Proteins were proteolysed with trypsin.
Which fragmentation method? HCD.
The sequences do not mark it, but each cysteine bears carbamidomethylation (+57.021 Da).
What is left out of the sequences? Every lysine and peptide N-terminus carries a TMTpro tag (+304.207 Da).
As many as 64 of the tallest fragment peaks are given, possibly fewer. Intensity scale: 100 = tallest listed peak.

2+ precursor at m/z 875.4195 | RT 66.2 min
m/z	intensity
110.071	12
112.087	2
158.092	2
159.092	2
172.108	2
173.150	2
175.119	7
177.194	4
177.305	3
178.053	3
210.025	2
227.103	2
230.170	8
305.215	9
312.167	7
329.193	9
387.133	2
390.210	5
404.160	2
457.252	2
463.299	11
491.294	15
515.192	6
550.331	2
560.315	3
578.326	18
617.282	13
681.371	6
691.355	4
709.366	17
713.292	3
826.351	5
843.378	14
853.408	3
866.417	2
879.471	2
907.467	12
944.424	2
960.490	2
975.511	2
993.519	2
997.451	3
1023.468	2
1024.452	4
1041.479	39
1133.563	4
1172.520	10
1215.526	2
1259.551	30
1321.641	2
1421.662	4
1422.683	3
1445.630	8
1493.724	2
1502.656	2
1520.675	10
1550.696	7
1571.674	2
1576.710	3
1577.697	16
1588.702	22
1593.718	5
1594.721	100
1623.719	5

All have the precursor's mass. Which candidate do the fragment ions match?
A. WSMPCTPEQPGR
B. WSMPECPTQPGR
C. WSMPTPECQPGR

(C)

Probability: 99%
Matched peaks:
m/z 1041.479: y9
m/z 1259.551: y11
m/z 578.326: b2
m/z 709.366: b3
m/z 491.294: b1
m/z 843.378: y7
m/z 617.282: y5
m/z 907.467: b5
m/z 463.299: a1
m/z 1172.520: y10
m/z 329.193: y3
m/z 305.215: intact tag
m/z 175.119: y1
m/z 312.167: y3-NH3
m/z 681.371: a3
m/z 515.192: int PECQ
m/z 826.351: y7-NH3
m/z 1024.452: y9-NH3
m/z 691.355: b3-H2O
m/z 1421.662: b9
m/z 1133.563: b7
m/z 713.292: int PTPECQ
m/z 560.315: b2-H2O
m/z 457.252: y4
m/z 866.417: prec-H2O++
m/z 944.424: y8
m/z 387.133: int PEC
m/z 879.471: a5
m/z 550.331: a2
m/z 227.103: int PE
m/z 158.092: y1-NH3
m/z 1023.468: y9-H2O
m/z 112.087: imm R-NH3
m/z 159.092: imm W